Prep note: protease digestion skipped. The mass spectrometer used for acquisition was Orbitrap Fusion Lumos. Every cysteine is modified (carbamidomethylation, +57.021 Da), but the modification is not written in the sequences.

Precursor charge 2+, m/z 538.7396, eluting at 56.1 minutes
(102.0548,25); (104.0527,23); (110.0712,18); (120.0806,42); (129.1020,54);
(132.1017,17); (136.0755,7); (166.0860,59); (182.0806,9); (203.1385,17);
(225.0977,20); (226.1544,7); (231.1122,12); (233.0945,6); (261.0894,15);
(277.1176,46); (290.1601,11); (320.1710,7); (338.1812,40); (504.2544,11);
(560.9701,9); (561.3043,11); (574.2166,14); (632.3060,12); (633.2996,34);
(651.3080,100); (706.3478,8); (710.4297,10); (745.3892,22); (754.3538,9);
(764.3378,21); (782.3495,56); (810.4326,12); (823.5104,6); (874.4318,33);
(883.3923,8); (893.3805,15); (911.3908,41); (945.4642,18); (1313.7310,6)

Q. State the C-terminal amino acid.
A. It is phenylalanine (F).

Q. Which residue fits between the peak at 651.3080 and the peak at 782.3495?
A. The residue mass of methionine (M) is 131.0405, which matches the gap of 131.0415.

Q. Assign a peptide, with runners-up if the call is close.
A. HSIPSEMEF
P(correct): 99%
Next best: none

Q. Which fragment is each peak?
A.
166.0860  y1
225.0977  b2
338.1812  b3
651.3080  b6
782.3495  b7
911.3908  b8
277.1176  y2-H2O
320.1710  b3-H2O
504.2544  b5-H2O
633.2996  b6-H2O
764.3378  b7-H2O
893.3805  b8-H2O
754.3538  a7
883.3923  a8
233.0945  int EM-CO
261.0894  int EM
574.2166  int PSEME
102.0548  Imm-E
104.0527  Imm-M
110.0712  Imm-H
120.0806  Imm-F

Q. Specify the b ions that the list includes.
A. b2, b3, b6, b7 and b8.

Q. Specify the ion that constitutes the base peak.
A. Ion b6 is the peak at m/z 651.3080: the first 6 residues (HSIPSE), charge 1+.